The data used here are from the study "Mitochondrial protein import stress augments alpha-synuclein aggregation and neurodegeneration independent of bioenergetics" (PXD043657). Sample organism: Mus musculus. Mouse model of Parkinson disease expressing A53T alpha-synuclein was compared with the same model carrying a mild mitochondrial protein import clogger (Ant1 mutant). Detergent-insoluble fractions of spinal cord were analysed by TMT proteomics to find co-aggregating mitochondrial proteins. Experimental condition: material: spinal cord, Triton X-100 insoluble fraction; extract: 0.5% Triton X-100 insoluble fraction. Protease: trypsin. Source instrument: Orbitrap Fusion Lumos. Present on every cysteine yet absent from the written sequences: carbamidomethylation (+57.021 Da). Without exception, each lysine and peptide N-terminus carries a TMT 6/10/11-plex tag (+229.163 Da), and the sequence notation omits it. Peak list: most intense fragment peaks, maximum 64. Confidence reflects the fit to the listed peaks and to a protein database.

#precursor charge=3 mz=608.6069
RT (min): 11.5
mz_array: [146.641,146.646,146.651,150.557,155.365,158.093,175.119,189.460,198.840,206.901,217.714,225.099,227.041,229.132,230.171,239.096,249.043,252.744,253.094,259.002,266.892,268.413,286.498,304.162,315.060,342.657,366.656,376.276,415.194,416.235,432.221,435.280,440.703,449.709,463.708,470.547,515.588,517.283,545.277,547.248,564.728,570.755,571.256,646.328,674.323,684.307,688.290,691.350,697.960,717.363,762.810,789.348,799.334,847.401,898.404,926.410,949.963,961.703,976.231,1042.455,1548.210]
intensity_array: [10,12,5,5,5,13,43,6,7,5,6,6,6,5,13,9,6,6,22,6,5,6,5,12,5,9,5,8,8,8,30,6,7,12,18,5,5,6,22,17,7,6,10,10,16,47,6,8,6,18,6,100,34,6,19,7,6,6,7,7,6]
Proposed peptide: GEEEDHVDHDQER
How sure: 99%
Modified residues: only the fixed ones
Elemental formula: C70[13C]4H111N22[15N]O31
Backbone bonds with an ion: 11 of 12
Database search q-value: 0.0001
Source protein: AP-3 complex subunit delta-1 (Ap3d1, O54774)
Species: Mus musculus
Precursor neutral mass: 1822.799 Da
Marked peaks:
y1-17 158.09
y1 175.12
int DH-28 225.10
whole tag 230.17
int DH 253.09
y2 304.16
y5(2+) 342.66
y3-17 415.19
b2 416.24
y3 432.22
y7-18(2+) 440.70
y7(2+) 449.71
b6(2+) 463.71
a3 517.28
b3 545.28
y4 547.25
b8(2+) 570.76
a4 646.33
b4 674.32
y5 684.31
b5 789.35
y6 799.33
y7 898.40
b6 926.41